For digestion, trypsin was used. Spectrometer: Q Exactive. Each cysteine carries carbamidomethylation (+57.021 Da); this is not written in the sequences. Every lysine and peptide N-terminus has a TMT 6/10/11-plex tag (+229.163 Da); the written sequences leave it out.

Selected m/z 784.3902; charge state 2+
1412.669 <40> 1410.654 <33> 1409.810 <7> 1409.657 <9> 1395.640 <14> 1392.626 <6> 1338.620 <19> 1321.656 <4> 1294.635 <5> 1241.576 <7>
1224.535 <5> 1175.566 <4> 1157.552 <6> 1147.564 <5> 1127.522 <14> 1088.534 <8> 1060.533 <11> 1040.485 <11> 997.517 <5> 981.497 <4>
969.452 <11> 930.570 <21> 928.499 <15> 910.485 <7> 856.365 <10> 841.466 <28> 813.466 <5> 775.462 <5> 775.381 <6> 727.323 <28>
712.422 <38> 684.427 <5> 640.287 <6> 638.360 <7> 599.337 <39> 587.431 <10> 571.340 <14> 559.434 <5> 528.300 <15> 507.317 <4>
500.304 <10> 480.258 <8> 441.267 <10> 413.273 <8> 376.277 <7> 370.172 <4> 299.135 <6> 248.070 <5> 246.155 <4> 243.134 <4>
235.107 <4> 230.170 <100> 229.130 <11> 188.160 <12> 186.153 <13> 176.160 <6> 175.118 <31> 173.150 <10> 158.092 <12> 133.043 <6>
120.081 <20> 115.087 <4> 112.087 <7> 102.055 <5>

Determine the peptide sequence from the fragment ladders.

With a charge of 2+, the precursor at m/z 784.3902 amounts to 1566.766 Da as a neutral molecule.

From the C-terminus, the y series, with water plus one proton (19.018) as its origin:
y1 175.118: +156.100 = R
y2 246.155: +71.037 = A
y4 480.258: +234.103 = a gap, perhaps A + Y, or F + S, or H + P
y5 640.287: +160.029 = C(+57.02)
y6 727.323: +87.036 = S
y7 856.365: +129.042 = E
y8 969.452: +113.087 = L/I
y9 1040.485: +71.033 = A
y10 1127.522: +87.037 = S
y11 1241.576: +114.054 = N
From: last y ion; to: whole peptide (MH+); difference: 326.20 = P with the terminal +229.16

The b series goes from the N-terminus, and its starting value is a proton (1.007):
b2 441.267: +440.260 = a gap, perhaps N + P, after taking off the terminal +229.16
b3 528.300: +87.033 = S
b4 599.337: +71.037 = A
b5 712.422: +113.085 = L/I
b6 841.466: +129.044 = E
b7 928.499: +87.033 = S
b8 1088.534: +160.035 = C(+57.02)
b9 1175.566: +87.032 = S
Beyond the last b ion, up to the whole peptide (MH+, less water): 374.20 = an open gap

Given the precursor mass, the b ion at 1175.566 and the y ion at 246.155 break bonds that are 147.06 apart: F

Peptide match PNSALESCSFAR; calc. mass 1566.766 Da. The ladders do not distinguish L from I.

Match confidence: secure
Peak identities:
102.055  immonium E
112.087  immonium R-NH3
120.081  immonium F
133.043  immonium C(cam)
158.092  y1-NH3
175.118  y1
229.130  y2-NH3
230.170  intact tag
235.107  SF internal
243.134  LE internal
246.155  y2
248.070  SC internal
413.273  a2
441.267  b2
480.258  y4
500.304  a3
528.300  b3
571.340  a4
599.337  b4
640.287  y5
684.427  a5
712.422  b5
727.323  y6
775.381  prec-H2O 2+
813.466  a6
841.466  b6
856.365  y7
910.485  b7-H2O
928.499  b7
969.452  y8
1040.485  y9
1060.533  a8
1088.534  b8
1127.522  y10
1147.564  a9
1157.552  b9-H2O
1175.566  b9
1224.535  y11-NH3
1241.576  y11